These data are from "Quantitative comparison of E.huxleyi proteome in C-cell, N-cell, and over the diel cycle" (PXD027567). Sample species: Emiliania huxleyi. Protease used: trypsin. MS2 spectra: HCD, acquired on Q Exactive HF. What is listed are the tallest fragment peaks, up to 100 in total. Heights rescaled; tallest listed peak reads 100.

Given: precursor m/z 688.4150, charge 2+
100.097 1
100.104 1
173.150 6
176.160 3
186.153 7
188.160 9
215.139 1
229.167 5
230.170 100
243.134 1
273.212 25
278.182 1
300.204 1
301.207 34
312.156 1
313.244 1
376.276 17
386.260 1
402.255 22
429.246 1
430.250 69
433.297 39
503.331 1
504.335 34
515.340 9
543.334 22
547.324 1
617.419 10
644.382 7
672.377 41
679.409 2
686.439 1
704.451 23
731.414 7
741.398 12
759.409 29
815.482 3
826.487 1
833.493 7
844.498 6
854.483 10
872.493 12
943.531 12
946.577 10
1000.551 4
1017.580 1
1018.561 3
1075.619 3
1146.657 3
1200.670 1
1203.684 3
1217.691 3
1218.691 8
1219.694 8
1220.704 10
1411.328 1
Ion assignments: 376.276: y1 +K(tmt), 433.297: y2 +G, 504.335: y3 +A, 617.419: y4 +L, 704.451: y5 +S, 833.493: y6 +E, 946.577: y7 +L, 1075.619: y8 +E, 301.207: b1 +(tmt)-A, 430.250: b2 +E, 543.334: b3 +L, 672.377: b4 +E, 759.409: b5 +S, 872.493: b6 +L, 943.531: b7 +A, 1000.551: b8 +G, 686.439: y5-18, 815.482: y6-18, 741.398: b5-18, 854.483: b6-18, 273.212: a1, 402.255: a2, 515.340: a3, 644.382: a4, 731.414: a5, 844.498: a6, 679.409: p-18(2+), 215.139: internal EL-28, 243.134: internal EL, 230.170: whole tag
ID: (tmt)-AELESLAGK(tmt)
Posterior probability: 99%
Modifications: a TMT 6/10/11-plex tag on the N-terminus and a TMT 6/10/11-plex tag on K9 | Precursor error: +2.2 ppm | Bonds covered: 8 of 8 | Precursor neutral mass: 1374.815 Da | Order not shown by the fragments: none